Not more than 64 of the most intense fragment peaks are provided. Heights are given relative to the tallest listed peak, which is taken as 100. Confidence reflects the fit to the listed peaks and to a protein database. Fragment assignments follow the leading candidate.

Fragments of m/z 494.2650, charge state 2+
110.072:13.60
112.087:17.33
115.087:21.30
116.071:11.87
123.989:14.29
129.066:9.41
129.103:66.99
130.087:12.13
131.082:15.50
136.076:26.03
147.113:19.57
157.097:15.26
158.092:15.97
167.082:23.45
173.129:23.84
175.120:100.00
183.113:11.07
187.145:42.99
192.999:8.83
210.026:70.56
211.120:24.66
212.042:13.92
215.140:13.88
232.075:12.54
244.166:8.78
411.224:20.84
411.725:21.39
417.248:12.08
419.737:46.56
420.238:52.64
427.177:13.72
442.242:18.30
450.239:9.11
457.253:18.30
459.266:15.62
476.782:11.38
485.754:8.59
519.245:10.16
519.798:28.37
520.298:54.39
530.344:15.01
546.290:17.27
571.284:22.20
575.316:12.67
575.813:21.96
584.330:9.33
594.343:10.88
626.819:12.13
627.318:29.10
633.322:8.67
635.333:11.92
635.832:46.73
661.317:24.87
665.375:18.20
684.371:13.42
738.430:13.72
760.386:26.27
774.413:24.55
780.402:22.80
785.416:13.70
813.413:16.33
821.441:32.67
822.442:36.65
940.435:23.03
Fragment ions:
175.120,y1 +R
417.248,y3 +LE
546.290,y4 +E
661.317,y5 +D
760.386,y6 +V
442.242,b4
571.284,b5 +E
684.371,b6 +L
813.413,b7 +E
158.092,y1-NH3
211.120,b2-NH3
785.416,a7
485.754,p-NH3 2+
112.087,Imm-R-NH3
What it could be:
1. ARVDELER 0.99
Elemental formula: C40H70N14O15 | Calculated mass: 986.5145 Da | Matched intensity: 23% | Bonds covered: 6 of 7 | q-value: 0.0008 | From protein: Collagen alpha-1(XVII) chain (COL17A1, Q9UMD9) | Location: 497-504 | Taxon: Homo sapiens | Order not shown by the fragments: A1-R2

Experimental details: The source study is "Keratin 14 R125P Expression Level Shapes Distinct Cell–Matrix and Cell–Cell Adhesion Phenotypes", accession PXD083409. The sample under study is from Homo sapiens. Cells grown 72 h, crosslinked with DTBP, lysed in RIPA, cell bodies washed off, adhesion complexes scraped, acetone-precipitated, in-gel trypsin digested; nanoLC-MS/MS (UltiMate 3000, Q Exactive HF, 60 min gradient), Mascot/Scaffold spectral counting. Sample details: material: integrin adhesion complexes from keratinocytes; time: 72 h culture; extract: DTBP-crosslinked integrin adhesion complex isolation, in-gel trypsin digestion. The peptides result from digestion with trypsin. The instrument in this experiment was Q Exactive HF.